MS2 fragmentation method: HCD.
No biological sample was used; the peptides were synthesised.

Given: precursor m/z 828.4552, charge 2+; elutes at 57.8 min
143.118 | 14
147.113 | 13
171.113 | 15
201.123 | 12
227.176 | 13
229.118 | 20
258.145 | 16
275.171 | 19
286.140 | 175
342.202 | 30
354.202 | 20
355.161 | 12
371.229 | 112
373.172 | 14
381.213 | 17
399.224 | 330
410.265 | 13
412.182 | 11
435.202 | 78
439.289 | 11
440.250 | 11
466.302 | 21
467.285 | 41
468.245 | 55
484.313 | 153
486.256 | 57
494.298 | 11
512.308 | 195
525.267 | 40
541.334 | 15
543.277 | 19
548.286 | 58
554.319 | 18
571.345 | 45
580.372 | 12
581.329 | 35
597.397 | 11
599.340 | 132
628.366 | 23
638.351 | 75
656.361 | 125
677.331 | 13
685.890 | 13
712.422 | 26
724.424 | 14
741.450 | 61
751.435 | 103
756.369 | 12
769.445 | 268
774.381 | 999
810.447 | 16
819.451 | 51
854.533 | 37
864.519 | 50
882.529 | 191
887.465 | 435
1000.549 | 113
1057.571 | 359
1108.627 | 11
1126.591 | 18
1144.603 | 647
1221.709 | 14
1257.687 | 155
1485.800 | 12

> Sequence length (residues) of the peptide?
The peptide has 15 residues.

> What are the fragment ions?
143.12 -> a2; 147.11 -> y1; 171.11 -> b2; 201.12 -> int. LS; 227.18 -> int. LL; 229.12 -> int. ID; 258.15 -> a3; 275.17 -> y2; 286.14 -> b3; 342.20 -> int. IDL; 371.23 -> a4; 381.21 -> b4-H2O; 399.22 -> b4; 435.20 -> y3; 484.31 -> a5; 494.30 -> b5-H2O; 512.31 -> b5; 548.29 -> y4; 571.35 -> a6; 581.33 -> b6-H2O; 599.34 -> b6; 628.37 -> a7; 638.35 -> b7-H2O; 656.36 -> b7; 677.33 -> y5; 685.89 -> y12++; 741.45 -> a8; 751.44 -> b8-H2O; 756.37 -> y6-H2O; 769.45 -> b8; 774.38 -> y6; 819.45 -> precursor-H2O++; 854.53 -> a9; 864.52 -> b9-H2O; 882.53 -> b9; 887.47 -> y7; 1000.55 -> y8; 1057.57 -> y9; 1108.63 -> b11; 1126.59 -> y10-H2O; 1144.60 -> y10; 1221.71 -> b12; 1257.69 -> y11; 1485.80 -> y13

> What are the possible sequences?
GIDLLSGIIPELC[Carbamidomethyl]QK (prob. 99%)